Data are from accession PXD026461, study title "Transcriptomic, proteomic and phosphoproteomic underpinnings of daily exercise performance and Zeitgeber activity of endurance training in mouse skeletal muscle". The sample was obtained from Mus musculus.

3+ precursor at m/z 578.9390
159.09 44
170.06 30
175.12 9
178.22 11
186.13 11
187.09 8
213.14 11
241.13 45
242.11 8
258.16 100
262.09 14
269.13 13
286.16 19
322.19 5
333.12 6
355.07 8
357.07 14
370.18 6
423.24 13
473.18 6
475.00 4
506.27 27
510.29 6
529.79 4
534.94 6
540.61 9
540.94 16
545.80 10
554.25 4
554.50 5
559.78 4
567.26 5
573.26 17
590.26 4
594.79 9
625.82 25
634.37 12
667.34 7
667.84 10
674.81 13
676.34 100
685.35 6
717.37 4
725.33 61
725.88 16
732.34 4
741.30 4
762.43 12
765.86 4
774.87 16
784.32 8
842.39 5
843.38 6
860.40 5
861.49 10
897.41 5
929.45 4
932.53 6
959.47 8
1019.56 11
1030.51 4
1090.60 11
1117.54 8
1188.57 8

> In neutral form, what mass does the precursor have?
It is 1733.795 Da, since (m/z − 1.00728) × 3 gives that value.

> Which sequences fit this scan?
WVTC(cam)ASAVQKT(ph)TFR
ID confidence: probable
Next best: WVTC(cam)ASAVQKTT(ph)FR (unlikely)
The site of the modification is ambiguous.

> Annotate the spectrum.
y1 (175.12), y2 (322.19), y3 (423.24), y5 (732.34), y6 (860.40), y7 (959.47), y8 (1030.51), y9 (1117.54), y10 (1188.57), y10++ (594.79), y11++ (674.81), y12++ (725.33), y13++ (774.87), b2 (286.16), y4-H3PO4 (506.27), y5-H3PO4 (634.37), y6-H3PO4 (762.43), y6-H2O (842.39), y6-NH3 (843.38), y7-H3PO4 (861.49), y8-H3PO4 (932.53), y9-H3PO4 (1019.56), y9-H3PO4++ (510.29), y10-H3PO4 (1090.60), y10-H3PO4++ (545.80), y11-H3PO4++ (625.82), y12-H3PO4++ (676.34), y13-H3PO4++ (725.88), y13-H2O++ (765.86), a2 (258.16), precursor-NH3+++ (573.26), int TC(cam) (262.09), int TC(cam)A (333.12), W immonium (159.09)